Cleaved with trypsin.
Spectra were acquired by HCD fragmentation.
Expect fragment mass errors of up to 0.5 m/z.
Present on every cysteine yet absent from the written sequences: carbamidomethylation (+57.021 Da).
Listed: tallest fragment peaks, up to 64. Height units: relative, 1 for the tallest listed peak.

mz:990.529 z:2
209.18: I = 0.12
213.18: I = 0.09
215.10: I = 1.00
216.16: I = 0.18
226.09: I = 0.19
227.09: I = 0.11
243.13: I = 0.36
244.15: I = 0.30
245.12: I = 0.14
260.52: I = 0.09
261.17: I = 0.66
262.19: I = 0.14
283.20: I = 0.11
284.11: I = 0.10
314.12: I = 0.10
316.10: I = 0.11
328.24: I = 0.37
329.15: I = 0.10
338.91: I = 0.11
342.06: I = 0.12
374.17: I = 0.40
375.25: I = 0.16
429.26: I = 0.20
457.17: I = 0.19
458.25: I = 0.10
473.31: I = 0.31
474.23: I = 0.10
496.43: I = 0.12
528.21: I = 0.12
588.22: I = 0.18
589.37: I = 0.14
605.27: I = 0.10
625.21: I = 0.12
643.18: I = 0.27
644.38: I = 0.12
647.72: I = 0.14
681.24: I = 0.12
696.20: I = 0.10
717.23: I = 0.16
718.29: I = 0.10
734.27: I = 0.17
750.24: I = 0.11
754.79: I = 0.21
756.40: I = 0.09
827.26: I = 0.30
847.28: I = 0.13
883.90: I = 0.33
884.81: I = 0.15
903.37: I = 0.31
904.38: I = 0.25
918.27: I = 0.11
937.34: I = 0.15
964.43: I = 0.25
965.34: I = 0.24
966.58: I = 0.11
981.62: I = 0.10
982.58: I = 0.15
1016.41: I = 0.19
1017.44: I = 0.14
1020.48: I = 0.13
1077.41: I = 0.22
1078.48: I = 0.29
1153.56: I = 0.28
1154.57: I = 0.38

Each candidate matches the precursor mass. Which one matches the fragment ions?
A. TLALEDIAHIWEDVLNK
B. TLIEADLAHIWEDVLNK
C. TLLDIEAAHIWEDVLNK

The answer is TLIEADLAHIWEDVLNK, option B.

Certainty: 0.99
Peak annotations:
215.10 b2
243.13 y2-H2O
261.17 y2
328.24 b3
374.17 y3
429.26 a4
457.17 b4
473.31 y4
474.23 y4 isotope
528.21 b5
588.22 y5
625.21 b6-H2O
643.18 b6
717.23 y6
756.40 b7
883.90 y15++
903.37 y7
964.43 b9
981.62 prec-H2O++
1016.41 y8
1017.44 y8 isotope
1153.56 y9